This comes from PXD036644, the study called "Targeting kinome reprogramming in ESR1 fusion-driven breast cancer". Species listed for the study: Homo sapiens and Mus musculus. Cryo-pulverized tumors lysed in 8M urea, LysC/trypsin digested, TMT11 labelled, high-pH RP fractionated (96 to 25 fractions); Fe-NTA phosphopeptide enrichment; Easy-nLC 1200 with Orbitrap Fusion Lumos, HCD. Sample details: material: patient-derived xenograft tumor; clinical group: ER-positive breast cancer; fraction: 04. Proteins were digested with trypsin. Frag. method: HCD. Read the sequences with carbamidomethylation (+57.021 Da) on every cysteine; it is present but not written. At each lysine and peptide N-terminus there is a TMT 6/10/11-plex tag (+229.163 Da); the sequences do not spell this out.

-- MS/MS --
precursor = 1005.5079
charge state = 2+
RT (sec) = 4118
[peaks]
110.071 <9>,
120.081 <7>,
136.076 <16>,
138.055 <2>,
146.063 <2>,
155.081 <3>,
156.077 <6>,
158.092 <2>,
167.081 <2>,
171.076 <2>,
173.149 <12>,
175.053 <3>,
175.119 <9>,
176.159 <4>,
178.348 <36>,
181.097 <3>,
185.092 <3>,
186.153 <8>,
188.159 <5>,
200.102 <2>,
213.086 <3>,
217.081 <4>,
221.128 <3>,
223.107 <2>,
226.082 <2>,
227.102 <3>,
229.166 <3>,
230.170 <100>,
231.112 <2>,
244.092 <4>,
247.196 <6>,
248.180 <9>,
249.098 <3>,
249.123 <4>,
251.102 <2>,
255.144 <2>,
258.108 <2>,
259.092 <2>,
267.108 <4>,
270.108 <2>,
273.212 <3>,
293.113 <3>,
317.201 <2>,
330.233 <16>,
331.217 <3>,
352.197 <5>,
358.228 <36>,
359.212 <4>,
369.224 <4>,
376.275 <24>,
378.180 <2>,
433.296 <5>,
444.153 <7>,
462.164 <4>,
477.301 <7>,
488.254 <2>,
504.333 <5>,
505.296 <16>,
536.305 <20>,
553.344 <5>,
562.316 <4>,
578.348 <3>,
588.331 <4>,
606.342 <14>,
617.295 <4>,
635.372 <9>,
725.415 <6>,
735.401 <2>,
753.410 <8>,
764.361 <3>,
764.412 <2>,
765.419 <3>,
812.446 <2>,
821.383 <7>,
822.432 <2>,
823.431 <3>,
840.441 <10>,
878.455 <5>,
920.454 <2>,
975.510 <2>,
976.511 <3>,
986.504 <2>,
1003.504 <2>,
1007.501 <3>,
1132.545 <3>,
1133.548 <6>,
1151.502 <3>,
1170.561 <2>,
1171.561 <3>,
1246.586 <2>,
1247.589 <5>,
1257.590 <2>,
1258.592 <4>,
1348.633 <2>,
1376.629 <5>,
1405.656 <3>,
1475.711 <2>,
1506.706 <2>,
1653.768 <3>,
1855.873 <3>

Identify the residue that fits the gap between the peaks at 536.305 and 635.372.
Gap 99.067: valine (V), residue mass 99.068.

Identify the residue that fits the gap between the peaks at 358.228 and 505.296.
The gap amounts to 147.068; the matching residue is phenylalanine (F) at residue mass 147.068.

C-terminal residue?
Lysine (K).

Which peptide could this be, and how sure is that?
QFTFSYENEVCK
Match confidence: secure, 99%
Runners-up: none found

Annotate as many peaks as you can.
120.081 (F immonium); 136.076 (Y immonium); 230.170 (cleaved tag); 330.233 (a1+); 358.228 (b1+); 376.275 (y1+); 477.301 (a2+); 505.296 (b2+); 536.305 (y2+); 578.348 (a3+); 588.331 (b3-H2O+); 606.342 (b3+); 635.372 (y3+); 725.415 (a4+); 735.401 (b4-H2O+); 753.410 (b4+); 764.412 (y4+); 812.446 (a5+); 822.432 (b5-H2O+); 823.431 (b5-H2O+ M+1); 840.441 (b5+); 878.455 (y5+); 975.510 (a6+); 1003.504 (b6+); 1007.501 (y6+); 1132.545 (b7+); 1170.561 (y7+); 1171.561 (y7+ M+1); 1246.586 (b8+); 1257.590 (y8+)

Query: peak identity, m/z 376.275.
m/z 376.275 is identified as y1+, representing the last residue (K), charge 1+.

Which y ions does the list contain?
y1, y2, y3, y4, y5, y6, y7 and y8.

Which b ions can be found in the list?
b1, b2, b3, b4, b5, b6, b7 and b8.